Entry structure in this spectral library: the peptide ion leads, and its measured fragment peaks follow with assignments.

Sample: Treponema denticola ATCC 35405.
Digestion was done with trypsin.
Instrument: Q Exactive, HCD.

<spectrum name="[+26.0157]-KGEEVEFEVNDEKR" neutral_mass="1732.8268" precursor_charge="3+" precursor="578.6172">
<productMz>120.0811 129.1024 130.0866 136.0759 147.1130 155.1182 158.0928 162.0915 173.1288 175.1192 183.1139 197.1290 201.1239 223.1084 230.0777 231.1146 240.1346 249.1230 249.1601 258.1447 275.1757 276.1555 277.1191 284.1607 295.1829 302.1714 303.2150 331.1674 341.1828 342.1310 380.7026 432.2596 452.2168 453.1993 465.2397 470.2247 541.3011 547.2842 551.2870 552.2682 560.3292 569.2949 570.3101 581.2562 644.3007 661.3270 670.3475 680.3643 681.3096 698.3364 743.3674 760.3959 791.4072 809.4172 817.4106 828.3845 845.4053 871.4265 872.4192 889.4365 974.4496 993.4657 1021.4640 1036.5077</productMz>
<rel_int>100 34 11 67 13 13 6 6 18 49 5 5 6 5 5 4 8 9 6 11 29 5 11 12 4 13 29 7 7 6 5 24 10 15 12 22 11 17 4 12 4 22 4 7 21 58 7 6 20 36 8 37 10 5 5 5 15 8 6 17 9 8 5 10</rel_int>
<ion>"imm. F" "" "" "" "" "b1" "y1-NH3" "b3-H2O++" "" "y1" "" "" "" "" "int. ND" "" "int. EK-H2O" "int. EF-CO" "" "int. EK" "" "" "int. EF" "" "" "" "y2" "y5++" "b3" "" "y6++" "y3" "b4-H2O" "b4-NH3" "" "b4" "a5" "y4" "b5-H2O" "b5-NH3" "" "b5" "" "" "y5-NH3" "y5" "" "" "b6-NH3" "b6" "y6-NH3" "y6" "" "" "a7" "b7-NH3" "b7" "y7-H2O" "y7-NH3" "y7" "b8" "" "" "y8"</ion>
</spectrum>
How sure: 90%